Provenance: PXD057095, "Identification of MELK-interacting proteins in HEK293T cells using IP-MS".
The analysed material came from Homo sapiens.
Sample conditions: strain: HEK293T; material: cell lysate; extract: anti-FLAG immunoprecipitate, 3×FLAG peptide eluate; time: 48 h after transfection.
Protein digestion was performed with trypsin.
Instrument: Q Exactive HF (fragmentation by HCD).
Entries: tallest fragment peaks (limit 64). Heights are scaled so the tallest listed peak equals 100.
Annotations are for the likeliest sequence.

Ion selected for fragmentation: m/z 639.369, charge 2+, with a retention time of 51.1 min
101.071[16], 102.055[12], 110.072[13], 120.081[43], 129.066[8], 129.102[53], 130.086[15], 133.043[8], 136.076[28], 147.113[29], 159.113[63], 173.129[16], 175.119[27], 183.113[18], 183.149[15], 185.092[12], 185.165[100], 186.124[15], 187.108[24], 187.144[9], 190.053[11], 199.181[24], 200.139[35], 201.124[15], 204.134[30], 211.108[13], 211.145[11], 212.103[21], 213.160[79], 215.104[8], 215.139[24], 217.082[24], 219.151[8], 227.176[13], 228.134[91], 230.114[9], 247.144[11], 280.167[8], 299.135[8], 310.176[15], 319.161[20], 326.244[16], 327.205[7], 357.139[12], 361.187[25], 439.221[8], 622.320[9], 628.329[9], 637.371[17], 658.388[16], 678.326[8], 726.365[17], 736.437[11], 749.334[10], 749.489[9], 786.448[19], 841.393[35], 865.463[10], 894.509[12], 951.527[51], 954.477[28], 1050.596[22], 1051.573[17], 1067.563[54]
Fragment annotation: 120.081: immonium F, 175.119: y(1), 200.139: a(2), 211.108: b(2)-NH3, 228.134: b(2), 310.176: b(3)-NH3, 327.205: b(3), 637.371: y(5), 736.437: y(6), 894.509: y(8), 951.527: y(9), 1050.596: y(10)
ID: LNVGGTVFLTTR [good, 90%]
Modifications: none | Bond coverage: 6 of 11 | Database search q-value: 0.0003 | Protein match: BTB/POZ domain-containing protein KCTD17 (KCTD17, Q8N5Z5) | Neutral mass: 1276.723 Da | Order not fixed by the main ion series: L1-N2, G5-T6, F8-T11